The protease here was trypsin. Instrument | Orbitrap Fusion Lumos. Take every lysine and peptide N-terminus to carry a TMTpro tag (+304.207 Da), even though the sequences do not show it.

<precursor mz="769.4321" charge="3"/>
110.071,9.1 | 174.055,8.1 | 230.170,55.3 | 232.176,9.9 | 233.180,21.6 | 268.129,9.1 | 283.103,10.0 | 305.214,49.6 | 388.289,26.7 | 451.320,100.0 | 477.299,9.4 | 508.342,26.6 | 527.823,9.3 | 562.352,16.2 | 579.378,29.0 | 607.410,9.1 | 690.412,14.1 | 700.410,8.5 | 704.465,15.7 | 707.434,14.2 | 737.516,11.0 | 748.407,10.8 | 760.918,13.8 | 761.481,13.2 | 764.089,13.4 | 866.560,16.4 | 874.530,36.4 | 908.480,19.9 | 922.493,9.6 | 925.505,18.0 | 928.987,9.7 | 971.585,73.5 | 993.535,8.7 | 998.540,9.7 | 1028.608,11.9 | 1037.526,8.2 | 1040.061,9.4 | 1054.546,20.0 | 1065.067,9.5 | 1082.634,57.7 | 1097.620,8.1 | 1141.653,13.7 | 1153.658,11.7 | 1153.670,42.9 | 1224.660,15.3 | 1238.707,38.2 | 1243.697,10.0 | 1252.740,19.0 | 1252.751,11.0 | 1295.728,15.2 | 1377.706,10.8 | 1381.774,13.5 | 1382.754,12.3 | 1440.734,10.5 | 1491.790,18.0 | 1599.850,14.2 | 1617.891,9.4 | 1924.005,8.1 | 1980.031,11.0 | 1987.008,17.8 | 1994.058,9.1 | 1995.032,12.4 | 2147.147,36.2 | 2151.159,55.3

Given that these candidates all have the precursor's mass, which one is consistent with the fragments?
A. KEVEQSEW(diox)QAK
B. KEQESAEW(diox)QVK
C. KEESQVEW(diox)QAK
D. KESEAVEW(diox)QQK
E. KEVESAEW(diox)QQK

The answer is D.

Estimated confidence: 0.90
Fragment ions:
- 451.320: y1
- 579.378: y2
- 707.434: y3
- 925.505: y4
- 1054.546: y5
- 1224.660: y7
- 1440.734: y9
- 737.516: b1
- 866.560: b2
- 477.299: b3++
- 1082.634: b4
- 1153.670: b5
- 1252.740: b6
- 1381.774: b7
- 1599.850: b8
- 562.352: y2-NH3
- 690.412: y3-NH3
- 908.480: y4-NH3
- 1037.526: y5-NH3
- 305.214: intact tag